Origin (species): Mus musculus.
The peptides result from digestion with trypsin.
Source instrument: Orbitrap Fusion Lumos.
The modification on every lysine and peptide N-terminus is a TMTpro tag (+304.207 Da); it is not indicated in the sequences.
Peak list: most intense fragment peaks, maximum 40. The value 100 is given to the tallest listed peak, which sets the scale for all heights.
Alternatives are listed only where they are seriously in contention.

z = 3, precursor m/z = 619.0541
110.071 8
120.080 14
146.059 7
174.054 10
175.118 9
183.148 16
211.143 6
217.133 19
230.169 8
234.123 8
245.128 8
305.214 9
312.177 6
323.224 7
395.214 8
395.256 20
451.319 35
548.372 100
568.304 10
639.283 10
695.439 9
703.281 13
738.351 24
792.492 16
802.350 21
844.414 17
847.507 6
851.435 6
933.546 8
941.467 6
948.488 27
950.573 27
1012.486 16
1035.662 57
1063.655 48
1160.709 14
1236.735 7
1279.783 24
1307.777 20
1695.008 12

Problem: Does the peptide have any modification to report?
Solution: No modification to report.

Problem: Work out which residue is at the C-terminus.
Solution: Lysine, written K.

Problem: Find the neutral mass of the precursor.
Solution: The expression (m/z − 1.00728) × 3 evaluates to 1854.140 Da.

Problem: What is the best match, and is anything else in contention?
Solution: RVIGYGLPFPK (very strong)

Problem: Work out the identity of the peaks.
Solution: y2+ at 548.37, a7+ at 1035.66, b7+ at 1063.66, y1+ at 451.32, b6+ at 950.57, a9+ at 1279.78, b9+ at 1307.78, internal PF-CO at 217.13, internal LP-CO at 183.15, y4+ at 792.49, b8+ at 1160.71, imm. F at 120.08, y3+ at 695.44, whole tag at 305.21, internal PF at 245.13, b6-NH3+ at 933.55, internal LP at 211.14

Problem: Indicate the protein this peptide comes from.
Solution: DnaJ homolog subfamily B member 4 (Dnajb4, Q9D832), residues 292 to 302.

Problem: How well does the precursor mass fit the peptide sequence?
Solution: We calculate m/z 619.0532, so the error is +1.5 ppm.